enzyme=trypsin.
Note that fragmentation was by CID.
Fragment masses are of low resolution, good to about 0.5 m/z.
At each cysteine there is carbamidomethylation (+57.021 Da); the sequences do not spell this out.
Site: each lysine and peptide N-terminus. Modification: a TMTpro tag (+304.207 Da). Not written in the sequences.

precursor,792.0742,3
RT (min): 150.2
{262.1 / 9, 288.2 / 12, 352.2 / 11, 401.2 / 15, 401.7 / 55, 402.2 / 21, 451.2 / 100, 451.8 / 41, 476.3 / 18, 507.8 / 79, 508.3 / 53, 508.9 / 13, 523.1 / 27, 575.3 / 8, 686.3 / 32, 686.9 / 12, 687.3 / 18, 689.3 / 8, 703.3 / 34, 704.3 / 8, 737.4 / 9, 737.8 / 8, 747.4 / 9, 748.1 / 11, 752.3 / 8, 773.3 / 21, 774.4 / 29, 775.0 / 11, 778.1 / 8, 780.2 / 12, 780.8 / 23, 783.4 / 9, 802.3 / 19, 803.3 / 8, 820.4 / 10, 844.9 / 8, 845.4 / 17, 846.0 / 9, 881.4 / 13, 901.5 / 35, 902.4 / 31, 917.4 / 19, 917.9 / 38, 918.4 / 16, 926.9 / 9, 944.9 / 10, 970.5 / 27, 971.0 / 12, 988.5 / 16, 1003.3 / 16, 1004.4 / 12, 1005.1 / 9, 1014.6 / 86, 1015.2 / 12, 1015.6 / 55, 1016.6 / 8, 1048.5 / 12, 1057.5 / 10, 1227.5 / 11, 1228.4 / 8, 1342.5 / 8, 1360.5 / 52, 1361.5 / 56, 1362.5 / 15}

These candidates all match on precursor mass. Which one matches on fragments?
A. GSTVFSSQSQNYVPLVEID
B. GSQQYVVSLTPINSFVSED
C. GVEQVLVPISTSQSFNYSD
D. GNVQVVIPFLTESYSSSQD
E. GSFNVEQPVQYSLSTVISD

GNVQVVIPFLTESYSSSQD, option D.

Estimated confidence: secure
Annotated peaks:
y2+	262.1
y5+	523.1
y7+	773.3
y8+	902.4
y9+	1003.3
y12+	1360.5
b2+	476.3
b3+	575.3
b4+	703.3
b5+	802.3
b5++	401.7
b6+	901.5
b6++	451.2
b7+	1014.6
b7++	507.8
b10++	686.9
b13++	845.4
b15++	970.5
y12-H2O+	1342.5
y14-H2O++	778.1
b4+ 13C	704.3
b5+ 13C	803.3
y9+ 13C	1004.4